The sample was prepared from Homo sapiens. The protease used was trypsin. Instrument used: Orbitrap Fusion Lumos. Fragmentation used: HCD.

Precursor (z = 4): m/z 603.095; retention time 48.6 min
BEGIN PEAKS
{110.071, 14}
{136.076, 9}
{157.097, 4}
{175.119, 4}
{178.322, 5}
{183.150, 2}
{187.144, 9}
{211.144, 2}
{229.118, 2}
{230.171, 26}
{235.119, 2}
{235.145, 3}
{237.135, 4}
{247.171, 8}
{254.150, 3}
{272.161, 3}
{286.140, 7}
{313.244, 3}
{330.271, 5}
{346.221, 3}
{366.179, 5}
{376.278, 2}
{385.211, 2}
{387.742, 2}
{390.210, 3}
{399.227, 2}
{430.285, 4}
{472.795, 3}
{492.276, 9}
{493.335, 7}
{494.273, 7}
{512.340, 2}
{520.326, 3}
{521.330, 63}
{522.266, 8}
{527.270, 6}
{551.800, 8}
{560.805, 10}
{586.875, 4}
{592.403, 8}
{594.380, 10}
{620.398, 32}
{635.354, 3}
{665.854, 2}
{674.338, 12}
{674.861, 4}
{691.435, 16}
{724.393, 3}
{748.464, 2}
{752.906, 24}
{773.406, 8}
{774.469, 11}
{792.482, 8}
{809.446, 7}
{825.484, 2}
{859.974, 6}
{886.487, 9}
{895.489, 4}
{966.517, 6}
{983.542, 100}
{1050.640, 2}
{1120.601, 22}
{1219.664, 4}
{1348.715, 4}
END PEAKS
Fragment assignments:
110.07 → imm(H)
136.08 → imm(Y)
157.10 → GV internal
175.12 → y1
183.15 → PL-28 internal
211.14 → PL internal
229.12 → VE internal
230.17 → tag ion
235.12 → HP internal
237.14 → VH internal
254.15 → VAT-18 internal
272.16 → VAT internal
286.14 → GVE internal
330.27 → a1
346.22 → b4^2
366.18 → EVH internal
385.21 → GVEV internal
387.74 → b5-18^2
390.21 → y3
399.23 → LGVE internal
472.80 → b7-18^2
492.28 → y8^2
493.34 → a2
521.33 → b2
527.27 → y4
551.80 → y9-18^2
560.81 → y9^2
592.40 → a3
620.40 → b3
665.85 → y11-18^2
674.34 → y5
674.86 → y11^2
691.44 → b4
724.39 → y12^2
752.91 → y13^2
773.41 → y6
774.47 → b5-18
792.48 → b5
809.45 → y14^2
859.97 → y15^2
886.49 → y7
895.49 → y16^2
966.52 → y8-17
983.54 → y8
1120.60 → y9
1219.66 → y10
1348.72 → y11
Assignment: K(tmt)YVATLGVEVHPLVFHTNR (confidence 99%)
Modifications: a TMT 6/10/11-plex tag on K1
Formula: C109[13C]4H178N29[15N]O28
Intensity explained: 87%
Bonds covered: 16 of 18
Measured neutral mass: 2408.351 Da
Residues the ladder does not order: K1-Y2, T17-N18